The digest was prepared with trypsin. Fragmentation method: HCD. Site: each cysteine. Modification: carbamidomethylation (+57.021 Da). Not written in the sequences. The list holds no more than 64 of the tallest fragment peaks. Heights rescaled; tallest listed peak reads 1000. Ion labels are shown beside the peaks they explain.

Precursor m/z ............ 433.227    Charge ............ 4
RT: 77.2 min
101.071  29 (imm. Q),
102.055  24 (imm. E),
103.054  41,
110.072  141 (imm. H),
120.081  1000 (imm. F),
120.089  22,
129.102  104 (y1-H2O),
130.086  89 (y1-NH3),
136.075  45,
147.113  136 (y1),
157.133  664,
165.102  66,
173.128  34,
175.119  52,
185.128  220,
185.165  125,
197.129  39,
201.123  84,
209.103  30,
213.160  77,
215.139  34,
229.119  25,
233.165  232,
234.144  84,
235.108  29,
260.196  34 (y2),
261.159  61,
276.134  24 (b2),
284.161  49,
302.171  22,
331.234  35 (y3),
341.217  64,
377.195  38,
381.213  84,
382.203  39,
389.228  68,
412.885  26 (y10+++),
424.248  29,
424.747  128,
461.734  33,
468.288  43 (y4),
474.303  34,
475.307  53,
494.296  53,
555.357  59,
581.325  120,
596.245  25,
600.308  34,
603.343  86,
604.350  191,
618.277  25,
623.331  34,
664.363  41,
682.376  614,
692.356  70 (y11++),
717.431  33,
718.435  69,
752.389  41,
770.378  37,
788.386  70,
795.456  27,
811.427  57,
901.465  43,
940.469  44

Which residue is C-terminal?
K, lysine.

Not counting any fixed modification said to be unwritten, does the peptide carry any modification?
No, none.

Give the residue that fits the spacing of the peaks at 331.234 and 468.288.
Peak-to-peak difference 137.054; matches histidine (H), residue mass 137.059.

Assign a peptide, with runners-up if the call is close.
FQAFHEFQNLHALK
Conf.: 0.99

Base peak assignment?
Peak m/z 120.081 -> imm. F: the immonium ion of phenylalanine.